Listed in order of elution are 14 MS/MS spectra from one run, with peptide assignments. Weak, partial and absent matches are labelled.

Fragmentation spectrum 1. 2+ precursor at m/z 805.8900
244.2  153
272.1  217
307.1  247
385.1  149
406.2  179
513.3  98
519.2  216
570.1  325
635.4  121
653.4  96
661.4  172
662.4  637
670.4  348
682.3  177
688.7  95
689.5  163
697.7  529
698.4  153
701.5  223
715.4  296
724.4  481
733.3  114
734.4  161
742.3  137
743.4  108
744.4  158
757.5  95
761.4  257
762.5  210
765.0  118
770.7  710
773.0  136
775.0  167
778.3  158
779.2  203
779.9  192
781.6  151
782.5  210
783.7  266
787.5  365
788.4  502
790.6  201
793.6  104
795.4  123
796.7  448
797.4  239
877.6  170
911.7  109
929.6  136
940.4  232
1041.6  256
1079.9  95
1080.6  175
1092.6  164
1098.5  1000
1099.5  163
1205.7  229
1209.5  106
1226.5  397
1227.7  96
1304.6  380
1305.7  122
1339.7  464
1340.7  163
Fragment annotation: a2+ 244.2, b2+ 272.1, y2+ 307.1, b3+ 385.1, y3+ 406.2, b4+ 513.3, y4+ 519.2, b6-H2O+ 653.4, y11++ 670.4, y5+ 682.3, precursor-H2O++ 796.7, y7+ 940.4, y8+ 1041.6, b9+ 1092.6, y9+ 1098.5, y9+ 13C 1099.5, b10+ 1205.7, y10-NH3+ 1209.5, y10+ 1226.5, y10+ 13C 1227.7, b11+ 1304.6, b11+ 13C 1305.7, y11+ 1339.7, y11+ 13C 1340.7
Likeliest peptide: (cam)-DVLQGTEEYLVC(cam)K, 65% / D(cam)VLQGTEEYLVC(cam)K, 5%

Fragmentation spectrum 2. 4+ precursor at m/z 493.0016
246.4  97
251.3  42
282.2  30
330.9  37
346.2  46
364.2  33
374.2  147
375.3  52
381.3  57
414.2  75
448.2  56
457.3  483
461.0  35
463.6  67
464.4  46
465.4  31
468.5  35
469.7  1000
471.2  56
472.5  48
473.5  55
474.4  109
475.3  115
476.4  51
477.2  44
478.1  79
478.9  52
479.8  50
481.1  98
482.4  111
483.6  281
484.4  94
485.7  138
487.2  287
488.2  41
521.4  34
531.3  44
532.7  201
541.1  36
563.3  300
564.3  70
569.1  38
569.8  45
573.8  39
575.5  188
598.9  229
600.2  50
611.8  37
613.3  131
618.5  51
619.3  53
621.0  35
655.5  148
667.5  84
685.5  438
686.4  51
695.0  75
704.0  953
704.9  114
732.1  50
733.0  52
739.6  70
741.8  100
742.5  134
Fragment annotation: b3+ 364.2, y3+ 374.2, y3+ 13C 375.3, y8++ 483.6, y4+ 487.2, y4+ 13C 488.2, b5+ 563.3, b5+ 13C 564.3, y10++ 598.9, y11++ 655.5, b12++ 685.5, y12++ 704.0, b13++ 741.8
Likeliest peptide: HLLQAPLDDAQEILQAR and a calcium ion in place of two protons (+37.947 Da), position not fixed by the fragments, 90%

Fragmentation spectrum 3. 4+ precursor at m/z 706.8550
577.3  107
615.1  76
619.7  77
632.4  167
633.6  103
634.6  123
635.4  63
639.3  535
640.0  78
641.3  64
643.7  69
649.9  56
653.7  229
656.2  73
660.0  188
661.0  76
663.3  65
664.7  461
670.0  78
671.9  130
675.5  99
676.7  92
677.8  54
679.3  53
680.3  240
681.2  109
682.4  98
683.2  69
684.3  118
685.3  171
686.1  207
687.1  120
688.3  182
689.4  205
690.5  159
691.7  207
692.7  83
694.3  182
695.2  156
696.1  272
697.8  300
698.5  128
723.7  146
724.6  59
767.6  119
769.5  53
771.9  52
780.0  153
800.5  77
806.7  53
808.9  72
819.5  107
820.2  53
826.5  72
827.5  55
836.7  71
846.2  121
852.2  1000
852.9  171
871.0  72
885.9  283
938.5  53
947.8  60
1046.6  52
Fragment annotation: y5+ 632.4, y6+ 769.5, y13++ 780.0, y7+ 826.5, y22+++ 852.2
Likeliest peptide: GLTPGVIYEGQLISIQQYGHQEVTR and a calcium ion in place of two protons (+37.947 Da), position not fixed by the fragments, 90%

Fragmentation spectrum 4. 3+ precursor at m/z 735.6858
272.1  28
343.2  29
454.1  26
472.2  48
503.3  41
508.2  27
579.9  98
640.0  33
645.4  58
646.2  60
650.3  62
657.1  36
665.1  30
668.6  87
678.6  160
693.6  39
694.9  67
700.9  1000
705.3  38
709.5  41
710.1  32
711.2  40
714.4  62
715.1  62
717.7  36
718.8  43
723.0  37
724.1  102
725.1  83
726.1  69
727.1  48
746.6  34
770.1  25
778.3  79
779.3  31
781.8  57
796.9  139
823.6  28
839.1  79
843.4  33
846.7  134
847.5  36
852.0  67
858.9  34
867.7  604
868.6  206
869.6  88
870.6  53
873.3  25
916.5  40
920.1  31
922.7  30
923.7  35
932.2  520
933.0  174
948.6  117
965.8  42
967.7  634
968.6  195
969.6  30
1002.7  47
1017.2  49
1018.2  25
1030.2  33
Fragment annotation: b3+ 272.1, b4+ 343.2, b5+ 472.2, y5+ 503.3, y6+ 650.3, y11++ 668.6, y18+++ 678.6, b13++ 714.4, y14++ 839.1, b15++ 852.0, y15++ 867.7, y16++ 932.2, y17++ 967.7, y18++ 1017.2, b19++ 1030.2
Likeliest peptide: GDVAEGDLIEH(cam)FSQFGAVEK, 55% / GDVAEGDLIE(cam)HFSQFGAVEK, 20%

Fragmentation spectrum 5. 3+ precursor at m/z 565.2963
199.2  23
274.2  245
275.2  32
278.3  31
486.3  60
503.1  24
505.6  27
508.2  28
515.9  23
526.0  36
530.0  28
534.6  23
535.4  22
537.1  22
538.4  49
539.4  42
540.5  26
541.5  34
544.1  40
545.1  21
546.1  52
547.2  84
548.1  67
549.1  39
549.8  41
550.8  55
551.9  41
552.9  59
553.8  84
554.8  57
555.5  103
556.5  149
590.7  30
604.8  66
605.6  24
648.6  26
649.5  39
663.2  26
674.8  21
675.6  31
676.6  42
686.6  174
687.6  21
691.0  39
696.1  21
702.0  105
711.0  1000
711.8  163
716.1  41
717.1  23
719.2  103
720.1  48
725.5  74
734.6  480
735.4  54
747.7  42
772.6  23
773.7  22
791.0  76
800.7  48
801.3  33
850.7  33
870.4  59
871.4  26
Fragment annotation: none
Likeliest peptide: no reliable match

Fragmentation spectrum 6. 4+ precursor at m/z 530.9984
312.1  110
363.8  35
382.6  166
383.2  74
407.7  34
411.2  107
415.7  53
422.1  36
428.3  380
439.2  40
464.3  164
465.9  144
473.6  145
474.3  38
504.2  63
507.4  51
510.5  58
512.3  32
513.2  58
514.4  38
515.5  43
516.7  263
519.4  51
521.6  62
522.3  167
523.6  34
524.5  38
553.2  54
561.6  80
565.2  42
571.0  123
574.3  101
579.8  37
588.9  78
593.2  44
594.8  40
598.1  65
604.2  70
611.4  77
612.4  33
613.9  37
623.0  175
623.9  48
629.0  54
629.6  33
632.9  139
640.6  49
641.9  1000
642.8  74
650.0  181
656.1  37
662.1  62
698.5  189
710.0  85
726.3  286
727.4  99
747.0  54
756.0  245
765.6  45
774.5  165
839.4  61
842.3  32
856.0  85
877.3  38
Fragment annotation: none
Likeliest peptide: unidentified

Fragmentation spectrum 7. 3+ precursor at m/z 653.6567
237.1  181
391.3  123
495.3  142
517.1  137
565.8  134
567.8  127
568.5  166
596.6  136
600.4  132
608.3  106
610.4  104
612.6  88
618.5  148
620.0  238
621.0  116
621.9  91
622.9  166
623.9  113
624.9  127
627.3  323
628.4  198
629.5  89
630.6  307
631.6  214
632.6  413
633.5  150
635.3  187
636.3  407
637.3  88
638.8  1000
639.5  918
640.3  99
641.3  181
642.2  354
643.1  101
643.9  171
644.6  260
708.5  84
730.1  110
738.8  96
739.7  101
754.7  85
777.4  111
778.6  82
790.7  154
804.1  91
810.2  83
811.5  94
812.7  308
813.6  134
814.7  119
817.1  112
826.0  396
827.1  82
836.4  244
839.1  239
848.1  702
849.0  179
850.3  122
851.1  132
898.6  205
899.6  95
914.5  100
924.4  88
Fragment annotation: b11++ 630.6, y13++ 738.8, y14++ 812.7, b15++ 836.4, y15++ 848.1, b7+ 851.1, y8+ 898.6, y8+ 13C 899.6
Likeliest peptide: TYAFSENPLPTVEIAIR plus a calcium ion in place of two protons (+37.947 Da), site not determined, 30%

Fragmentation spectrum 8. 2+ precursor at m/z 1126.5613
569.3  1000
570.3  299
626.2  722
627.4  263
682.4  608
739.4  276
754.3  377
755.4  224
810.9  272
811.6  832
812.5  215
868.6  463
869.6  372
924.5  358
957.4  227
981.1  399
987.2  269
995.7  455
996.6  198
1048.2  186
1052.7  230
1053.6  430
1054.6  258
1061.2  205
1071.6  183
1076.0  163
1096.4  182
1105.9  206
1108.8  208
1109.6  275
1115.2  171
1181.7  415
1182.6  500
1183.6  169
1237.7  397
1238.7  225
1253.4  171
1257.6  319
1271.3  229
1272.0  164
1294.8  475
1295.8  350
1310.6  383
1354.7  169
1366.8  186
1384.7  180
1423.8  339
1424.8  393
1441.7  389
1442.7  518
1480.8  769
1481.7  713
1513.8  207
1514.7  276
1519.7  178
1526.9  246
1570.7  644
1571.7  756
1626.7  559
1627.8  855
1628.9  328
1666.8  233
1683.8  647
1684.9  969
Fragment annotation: y5+ 569.3, y5+ 13C 570.3, y6+ 682.4, b6-H2O+ 754.3, y7+ 868.6, y9+ 1052.7, b9+ 1071.6, y10+ 1181.7, b10-H2O+ 1182.6, y11+ 1294.8, y11+ 13C 1295.8, b12-H2O+ 1366.8, b12+ 1384.7, y12+ 1423.8, y13+ 1480.8, y13+ 13C 1481.7, b13+ 1570.7, b13+ 13C 1571.7, y14+ 1627.8, y14+ 13C 1628.9, b14-NH3+ 1666.8, b14+ 1683.8
Likeliest peptide: EYFGQFGEIEAIE(cam)LPIDPK, 50% / EYFGQFGEIE(cam)AIELPIDPK, 20%

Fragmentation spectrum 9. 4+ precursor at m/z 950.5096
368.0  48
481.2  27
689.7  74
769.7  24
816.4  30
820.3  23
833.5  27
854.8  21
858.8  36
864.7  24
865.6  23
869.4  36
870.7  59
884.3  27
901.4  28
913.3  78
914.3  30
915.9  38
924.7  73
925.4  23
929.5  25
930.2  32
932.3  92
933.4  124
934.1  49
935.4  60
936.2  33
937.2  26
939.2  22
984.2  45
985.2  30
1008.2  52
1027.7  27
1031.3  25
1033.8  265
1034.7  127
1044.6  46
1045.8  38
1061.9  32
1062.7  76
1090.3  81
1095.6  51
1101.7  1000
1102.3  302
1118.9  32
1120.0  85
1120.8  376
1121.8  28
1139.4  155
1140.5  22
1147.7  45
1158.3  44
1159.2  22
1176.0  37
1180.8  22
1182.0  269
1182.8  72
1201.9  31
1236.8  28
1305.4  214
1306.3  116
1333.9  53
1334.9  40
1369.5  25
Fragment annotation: none
Likeliest peptide: unknown

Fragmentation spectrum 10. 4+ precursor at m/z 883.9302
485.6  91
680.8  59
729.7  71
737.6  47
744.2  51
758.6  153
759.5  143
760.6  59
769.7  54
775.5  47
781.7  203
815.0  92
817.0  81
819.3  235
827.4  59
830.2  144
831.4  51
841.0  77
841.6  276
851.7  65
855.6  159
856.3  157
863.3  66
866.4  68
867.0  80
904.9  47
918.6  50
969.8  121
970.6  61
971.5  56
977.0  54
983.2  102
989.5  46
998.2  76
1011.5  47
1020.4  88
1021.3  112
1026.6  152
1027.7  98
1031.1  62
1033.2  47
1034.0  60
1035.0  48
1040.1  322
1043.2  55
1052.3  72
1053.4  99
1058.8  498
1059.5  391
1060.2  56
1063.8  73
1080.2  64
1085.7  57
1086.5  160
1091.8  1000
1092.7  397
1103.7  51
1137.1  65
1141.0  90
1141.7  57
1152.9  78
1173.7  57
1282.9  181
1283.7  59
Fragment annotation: y9++ 485.6, y8-NH3+ 855.6, y9+ 969.8, y9+ 13C 970.6, y26+++ 983.2, y10+ 1026.6, y10+ 13C 1027.7, y29+++ 1058.8, b10+ 1063.8, y30+++ 1091.8, b20++ 1137.1, y11+ 1173.7, b23++ 1282.9
Likeliest peptide: LFVGGLNFNTDEQALEDHFSSFGPISEVVVVK with a calcium ion in place of two protons (+37.947 Da); the site is not settled, 40%

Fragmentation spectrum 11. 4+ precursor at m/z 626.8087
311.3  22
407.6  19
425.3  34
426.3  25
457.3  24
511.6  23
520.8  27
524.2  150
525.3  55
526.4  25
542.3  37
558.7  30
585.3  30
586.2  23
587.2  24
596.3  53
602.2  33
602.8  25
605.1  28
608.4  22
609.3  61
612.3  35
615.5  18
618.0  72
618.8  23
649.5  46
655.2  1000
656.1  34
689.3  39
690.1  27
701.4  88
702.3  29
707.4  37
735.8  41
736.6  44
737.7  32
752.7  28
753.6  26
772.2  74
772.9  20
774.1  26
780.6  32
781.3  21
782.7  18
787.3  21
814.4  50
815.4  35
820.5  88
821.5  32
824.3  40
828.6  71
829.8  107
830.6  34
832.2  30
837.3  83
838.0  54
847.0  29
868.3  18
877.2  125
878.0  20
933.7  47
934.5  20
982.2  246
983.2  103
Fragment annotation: b5-H2O+ 425.3, y3+ 457.3, b6-H2O+ 524.2, b6+ 542.3, y5+ 701.4, y5+ 13C 702.3, y6+ 814.4, y13++ 820.5, y14++ 877.2, y16++ 982.2
Likeliest peptide: QGLSGVPILSEEELSLLDEFYK and a calcium ion in place of two protons (+37.947 Da), position not fixed by the fragments, 40%

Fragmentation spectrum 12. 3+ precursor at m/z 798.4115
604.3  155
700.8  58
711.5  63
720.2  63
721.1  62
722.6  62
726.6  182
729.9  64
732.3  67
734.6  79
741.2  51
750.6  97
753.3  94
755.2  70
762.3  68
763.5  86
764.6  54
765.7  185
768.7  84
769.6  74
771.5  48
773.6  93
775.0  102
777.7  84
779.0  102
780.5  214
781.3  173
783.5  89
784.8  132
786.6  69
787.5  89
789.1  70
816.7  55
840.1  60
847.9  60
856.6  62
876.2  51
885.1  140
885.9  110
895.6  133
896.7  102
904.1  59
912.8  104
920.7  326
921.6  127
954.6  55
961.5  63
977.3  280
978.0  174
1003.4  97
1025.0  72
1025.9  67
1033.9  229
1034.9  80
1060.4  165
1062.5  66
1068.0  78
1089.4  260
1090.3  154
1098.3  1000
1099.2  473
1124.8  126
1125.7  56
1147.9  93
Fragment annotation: y5+ 604.3, b14++ 773.6, y15++ 885.1, b16++ 895.6, y16++ 920.7, y8+ 961.5, y17++ 977.3, y18++ 1033.9, y19++ 1098.3, y20++ 1147.9
Likeliest peptide: VVELLADIVQNISLEDSQIEK with a potassium ion in place of a proton (+37.956 Da); the site is not settled, 35%

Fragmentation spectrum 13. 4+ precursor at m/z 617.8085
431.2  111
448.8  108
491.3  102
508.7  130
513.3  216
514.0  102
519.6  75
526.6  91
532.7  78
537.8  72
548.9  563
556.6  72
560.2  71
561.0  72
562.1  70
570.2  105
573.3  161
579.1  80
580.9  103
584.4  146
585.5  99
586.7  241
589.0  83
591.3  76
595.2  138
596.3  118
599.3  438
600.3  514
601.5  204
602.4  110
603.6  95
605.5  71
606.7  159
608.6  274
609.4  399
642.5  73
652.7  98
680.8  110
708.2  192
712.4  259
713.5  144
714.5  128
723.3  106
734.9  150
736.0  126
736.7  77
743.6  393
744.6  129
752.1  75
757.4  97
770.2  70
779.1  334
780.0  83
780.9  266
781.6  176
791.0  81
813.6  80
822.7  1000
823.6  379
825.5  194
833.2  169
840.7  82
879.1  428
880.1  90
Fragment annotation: none
Likeliest peptide: none found

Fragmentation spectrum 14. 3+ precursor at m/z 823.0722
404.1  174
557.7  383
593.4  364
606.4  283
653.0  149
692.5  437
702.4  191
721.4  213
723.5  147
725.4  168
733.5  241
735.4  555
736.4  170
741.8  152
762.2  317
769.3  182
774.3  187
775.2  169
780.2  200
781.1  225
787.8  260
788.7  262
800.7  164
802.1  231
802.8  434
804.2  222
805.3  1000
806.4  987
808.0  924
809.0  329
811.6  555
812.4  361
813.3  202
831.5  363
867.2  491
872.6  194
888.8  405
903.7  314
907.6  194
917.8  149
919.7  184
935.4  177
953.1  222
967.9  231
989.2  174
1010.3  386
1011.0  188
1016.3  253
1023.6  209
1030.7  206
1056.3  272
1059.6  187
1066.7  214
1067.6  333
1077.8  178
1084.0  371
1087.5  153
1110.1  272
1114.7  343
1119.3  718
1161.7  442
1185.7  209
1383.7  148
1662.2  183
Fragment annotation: none
Likeliest peptide: unknown

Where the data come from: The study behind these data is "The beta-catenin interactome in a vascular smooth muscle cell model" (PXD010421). The sample was taken from Rattus norvegicus. Recorded for this sample: strain: A10 (ATCC CRL-1476); material: aortic vascular smooth muscle cells; medium: high glucose DMEM with 10% fetal bovine serum; treatment: rabbit serum control pull-down; extract: immunoprecipitate eluate. Proteins were proteolysed with trypsin. The measurements used LTQ Orbitrap Elite as the mass spectrometer and CID for fragmentation. Low-resolution MS/MS; allow 0.5 m/z on fragment masses.